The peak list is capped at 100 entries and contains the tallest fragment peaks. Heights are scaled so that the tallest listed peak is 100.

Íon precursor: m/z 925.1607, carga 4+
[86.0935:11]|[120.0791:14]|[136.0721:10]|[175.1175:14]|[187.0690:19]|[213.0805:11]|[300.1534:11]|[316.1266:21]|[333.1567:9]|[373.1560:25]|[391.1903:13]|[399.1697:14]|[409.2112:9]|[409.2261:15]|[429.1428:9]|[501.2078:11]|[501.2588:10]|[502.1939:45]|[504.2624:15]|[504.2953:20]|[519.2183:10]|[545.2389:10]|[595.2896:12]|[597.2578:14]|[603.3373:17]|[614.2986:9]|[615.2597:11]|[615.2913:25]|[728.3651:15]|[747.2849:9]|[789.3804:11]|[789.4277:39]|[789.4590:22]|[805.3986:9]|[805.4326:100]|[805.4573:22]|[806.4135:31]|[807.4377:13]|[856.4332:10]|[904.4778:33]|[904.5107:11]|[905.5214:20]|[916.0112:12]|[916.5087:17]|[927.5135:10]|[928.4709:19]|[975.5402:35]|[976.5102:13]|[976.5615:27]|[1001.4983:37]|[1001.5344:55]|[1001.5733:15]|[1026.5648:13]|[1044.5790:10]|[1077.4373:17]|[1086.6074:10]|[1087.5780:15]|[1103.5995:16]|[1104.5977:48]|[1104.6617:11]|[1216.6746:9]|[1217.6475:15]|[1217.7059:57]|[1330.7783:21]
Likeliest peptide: NGDGFVDQDEYIADMFSHEENGPEPDWVLSER
P(correct): 60%
Could also be: another sequence or form 40%
Observed mass: 3696.614 Da
Matched peaks:
789.4277	y6
1001.4983	y8
603.3373	y5
175.1175	y1
120.0791	imm(F)
391.1903	y3
86.0935	imm(L/I)
136.0721	imm(Y)
614.2986	y10^2

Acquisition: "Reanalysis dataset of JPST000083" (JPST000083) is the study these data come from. Source species: Homo sapiens. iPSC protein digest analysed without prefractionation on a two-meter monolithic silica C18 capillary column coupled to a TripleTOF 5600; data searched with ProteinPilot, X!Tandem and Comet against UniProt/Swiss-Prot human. Digest: trypsin. Spectra were acquired on TripleTOF 5600.